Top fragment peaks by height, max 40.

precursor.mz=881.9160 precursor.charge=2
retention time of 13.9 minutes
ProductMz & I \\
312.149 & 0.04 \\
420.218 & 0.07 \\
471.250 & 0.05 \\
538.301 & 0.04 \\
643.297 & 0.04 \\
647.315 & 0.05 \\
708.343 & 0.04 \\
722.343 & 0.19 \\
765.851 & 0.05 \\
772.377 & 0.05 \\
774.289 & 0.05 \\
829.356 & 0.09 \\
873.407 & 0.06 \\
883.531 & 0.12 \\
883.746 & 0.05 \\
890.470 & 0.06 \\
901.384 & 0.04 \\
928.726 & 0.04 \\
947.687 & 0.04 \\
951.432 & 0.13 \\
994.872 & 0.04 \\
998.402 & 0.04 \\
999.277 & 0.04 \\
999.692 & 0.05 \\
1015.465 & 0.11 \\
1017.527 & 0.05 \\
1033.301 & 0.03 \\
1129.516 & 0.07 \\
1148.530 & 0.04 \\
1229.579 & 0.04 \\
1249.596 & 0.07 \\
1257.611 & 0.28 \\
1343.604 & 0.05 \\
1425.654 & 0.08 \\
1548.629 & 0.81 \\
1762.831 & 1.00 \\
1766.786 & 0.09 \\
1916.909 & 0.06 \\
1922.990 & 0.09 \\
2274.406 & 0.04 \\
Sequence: DVPAMTEEDKNIKWS
Confidence: toss-up
Precursor neutral mass: 1761.817 Da
Annotated peaks: y3 420.218, precursor-NH3^2 873.407, y7 890.470, y10 1249.596, b12 1343.604, precursor 1762.831

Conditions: Sample species: Mus musculus. The peptides went into the measurement without being digested by a protease. Run on timsTOF Pro.